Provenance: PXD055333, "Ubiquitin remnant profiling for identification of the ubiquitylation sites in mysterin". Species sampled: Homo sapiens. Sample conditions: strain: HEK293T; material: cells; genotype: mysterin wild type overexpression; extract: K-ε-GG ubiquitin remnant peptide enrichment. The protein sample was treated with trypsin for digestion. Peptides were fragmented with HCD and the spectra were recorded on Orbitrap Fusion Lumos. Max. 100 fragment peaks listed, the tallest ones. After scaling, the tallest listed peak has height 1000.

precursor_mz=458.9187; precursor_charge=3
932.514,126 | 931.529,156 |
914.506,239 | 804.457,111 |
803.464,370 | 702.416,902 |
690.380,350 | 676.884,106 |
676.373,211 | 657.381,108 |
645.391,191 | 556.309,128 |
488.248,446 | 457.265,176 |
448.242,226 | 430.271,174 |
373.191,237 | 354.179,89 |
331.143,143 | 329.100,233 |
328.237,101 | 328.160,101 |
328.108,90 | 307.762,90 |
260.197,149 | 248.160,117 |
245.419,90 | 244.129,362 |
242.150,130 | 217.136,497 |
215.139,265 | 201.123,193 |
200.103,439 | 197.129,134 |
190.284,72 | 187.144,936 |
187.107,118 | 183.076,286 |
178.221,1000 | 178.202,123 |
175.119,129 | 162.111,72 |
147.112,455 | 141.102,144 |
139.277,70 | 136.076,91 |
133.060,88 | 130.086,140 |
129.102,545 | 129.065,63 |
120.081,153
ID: AQMIQIK[GG]EATK
Probability correct: 0.99
Mods: a diglycine remnant of ubiquitin on K7
Mass error: +0.4 ppm
Backbone bonds with an ion: 8 of 10
Species: Homo sapiens
Neutral mass: 1373.734 Da
Peak labels:
  129.102 y1-H2O
  130.086 y1-NH3
  147.112 y1
  183.076 b2-NH3
  200.103 b2
  248.160 y2
  331.143 b3
  373.191 internal QMI
  448.242 y4
  457.265 y7-H2O^2
  556.309 internal IK[GG]EA
  690.380 y5
  803.464 y6
  914.506 y7-NH3
  931.529 y7